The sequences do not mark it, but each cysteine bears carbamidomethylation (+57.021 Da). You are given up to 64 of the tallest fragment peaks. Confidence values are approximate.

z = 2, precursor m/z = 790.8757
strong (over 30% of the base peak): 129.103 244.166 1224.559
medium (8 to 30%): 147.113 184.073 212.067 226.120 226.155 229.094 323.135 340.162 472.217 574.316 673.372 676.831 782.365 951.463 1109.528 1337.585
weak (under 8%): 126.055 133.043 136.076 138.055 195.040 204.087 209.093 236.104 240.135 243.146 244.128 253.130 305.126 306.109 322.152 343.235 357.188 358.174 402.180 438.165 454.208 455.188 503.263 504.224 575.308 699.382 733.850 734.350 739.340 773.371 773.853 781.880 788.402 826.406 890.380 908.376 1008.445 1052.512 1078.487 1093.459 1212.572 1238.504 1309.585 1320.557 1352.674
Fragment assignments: 147.113 (y1 +K) | 244.166 (y2 +P) | 343.235 (y3 +V) | 503.263 (y4 +C) | 673.372 (y6 +VA) | 788.402 (y7 +D) | 951.463 (y8 +Y) | 1052.512 (y9 +T) | 1109.528 (y10 +G) | 1224.559 (y11 +D) | 676.831 (y12²⁺ +K) | 733.850 (y13²⁺ +N) | 229.094 (b2 +NN) | 357.188 (b3 +K) | 472.217 (b4 +D) | 908.376 (b8) | 504.224 (b9²⁺ +V) | 1078.487 (b10 +A) | 1238.504 (b11 +C) | 1337.585 (b12 +V) | 129.103 (y1-H2O) | 226.155 (y2-H2O) | 212.067 (b2-NH3) | 340.162 (b3-NH3) | 454.208 (b4-H2O) | 455.188 (b4-NH3) | 1320.557 (b12-NH3) | 1309.585 (a12) | 782.365 (precursor-NH3²⁺) | 243.146 (int NK) | 244.128 (int KD) | 358.174 (int NKD) | 133.043 (Imm-C(cam)) | 136.076 (Imm-Y)
Peptide: NNKDGTYDVACVPK - near certain, 99%
Formula: C66H105N19O24S
Precursor error: +4.3 ppm
Intensity explained: 77%
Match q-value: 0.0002
Organism: Nematostella vectensis

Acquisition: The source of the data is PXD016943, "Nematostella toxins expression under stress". The analysed material came from Nematostella vectensis. Recorded for this sample: material: whole polyps (3 females pooled); strain: North Carolina population; treatment: control (20 °C, normal conditions). Protease for the digest: trypsin. Instrument = Q Exactive; fragmentation = HCD.